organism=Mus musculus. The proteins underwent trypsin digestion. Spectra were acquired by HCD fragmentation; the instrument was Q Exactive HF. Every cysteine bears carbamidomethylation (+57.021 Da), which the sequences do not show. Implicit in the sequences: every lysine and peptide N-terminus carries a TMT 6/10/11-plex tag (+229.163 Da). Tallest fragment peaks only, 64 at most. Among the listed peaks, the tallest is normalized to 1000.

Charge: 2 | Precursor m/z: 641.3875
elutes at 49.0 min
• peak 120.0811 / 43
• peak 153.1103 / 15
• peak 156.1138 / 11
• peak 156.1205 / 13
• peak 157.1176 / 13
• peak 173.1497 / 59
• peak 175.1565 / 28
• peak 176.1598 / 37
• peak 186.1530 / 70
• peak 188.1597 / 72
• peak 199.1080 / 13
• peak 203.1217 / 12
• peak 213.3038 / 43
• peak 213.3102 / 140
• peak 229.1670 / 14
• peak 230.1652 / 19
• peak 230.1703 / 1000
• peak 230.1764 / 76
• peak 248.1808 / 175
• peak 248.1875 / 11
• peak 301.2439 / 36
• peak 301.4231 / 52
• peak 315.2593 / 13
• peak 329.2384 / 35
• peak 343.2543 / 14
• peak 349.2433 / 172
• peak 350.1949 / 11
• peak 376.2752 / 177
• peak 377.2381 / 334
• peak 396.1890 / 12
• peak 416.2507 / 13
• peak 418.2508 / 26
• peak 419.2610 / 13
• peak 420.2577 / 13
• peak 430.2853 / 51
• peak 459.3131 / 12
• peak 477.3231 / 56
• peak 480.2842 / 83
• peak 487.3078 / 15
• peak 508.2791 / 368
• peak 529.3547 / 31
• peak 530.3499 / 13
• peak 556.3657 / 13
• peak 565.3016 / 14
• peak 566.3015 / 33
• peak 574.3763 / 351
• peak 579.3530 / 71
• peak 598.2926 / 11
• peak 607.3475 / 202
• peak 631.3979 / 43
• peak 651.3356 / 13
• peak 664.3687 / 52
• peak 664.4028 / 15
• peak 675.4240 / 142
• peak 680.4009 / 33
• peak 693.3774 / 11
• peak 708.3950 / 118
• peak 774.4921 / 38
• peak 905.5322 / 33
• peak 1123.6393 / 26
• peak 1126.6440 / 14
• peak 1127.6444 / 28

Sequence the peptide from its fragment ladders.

With a charge of 2+, the precursor at m/z 641.3875 amounts to 1280.760 Da as a neutral molecule.

With water plus a proton (19.018) as the starting point, the y ladder from the C-terminus reads:
y1 376.2752: +357.2574 = K(+229.16)
y2 477.3231: +101.0479 = T
y3 574.3763: +97.0532 = P
y4 675.4240: +101.0477 = T
y5 774.4921: +99.0681 = V
y6 905.5322: +131.0401 = M
What is left from the last y ion to MH+: 376.24 = F with the terminal +229.16

In the b series, reading runs from the N-terminus and begins at a proton (1.007):
b1 377.2381: +376.2308 = F with the terminal +229.16
b2 508.2791: +131.0410 = M
b3 607.3475: +99.0684 = V
b4 708.3950: +101.0475 = T
Last b -> MH+ - H2O (whole peptide): 555.36 = a gap (residues unknown)

Match: FMVTPTK, calculated mass 1280.757 Da.

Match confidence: 0.99
Ions assigned:
120.0811 → immonium F
199.1080 → internal-TP
230.1703 → cleaved tag
349.2433 → a1
376.2752 → y1
377.2381 → b1
459.3131 → y2-H2O
477.3231 → y2
480.2842 → a2
508.2791 → b2
556.3657 → y3-H2O
574.3763 → y3
579.3530 → a3
607.3475 → b3
675.4240 → y4
680.4009 → a4
708.3950 → b4
774.4921 → y5
905.5322 → y6